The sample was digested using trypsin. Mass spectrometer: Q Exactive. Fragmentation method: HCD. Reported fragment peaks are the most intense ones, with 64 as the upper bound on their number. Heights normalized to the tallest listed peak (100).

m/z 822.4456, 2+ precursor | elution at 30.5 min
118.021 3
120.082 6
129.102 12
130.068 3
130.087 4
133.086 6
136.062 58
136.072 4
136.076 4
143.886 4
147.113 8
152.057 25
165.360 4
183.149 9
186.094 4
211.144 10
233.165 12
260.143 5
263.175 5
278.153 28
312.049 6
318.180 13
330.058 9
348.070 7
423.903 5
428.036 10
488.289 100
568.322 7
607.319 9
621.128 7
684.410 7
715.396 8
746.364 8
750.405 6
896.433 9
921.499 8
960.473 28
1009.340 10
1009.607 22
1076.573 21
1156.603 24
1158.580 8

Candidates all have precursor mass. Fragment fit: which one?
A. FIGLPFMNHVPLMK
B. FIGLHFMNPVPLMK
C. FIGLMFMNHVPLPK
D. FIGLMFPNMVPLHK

B.

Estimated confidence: 99%
Assigned peaks: y1+ (147.113); y2+ (278.153); y4+ (488.289); y6+ (684.410); y9+ (1076.573); y10++ (607.319); b3+ (318.180); b5+ (568.322); b6+ (715.396); b8+ (960.473); b10+ (1156.603); y1-H2O+ (129.102); y1-NH3+ (130.087); y2-H2O+ (260.143); a2+ (233.165); int. PL-CO (183.149); int. PL (211.144); immonium F (120.082)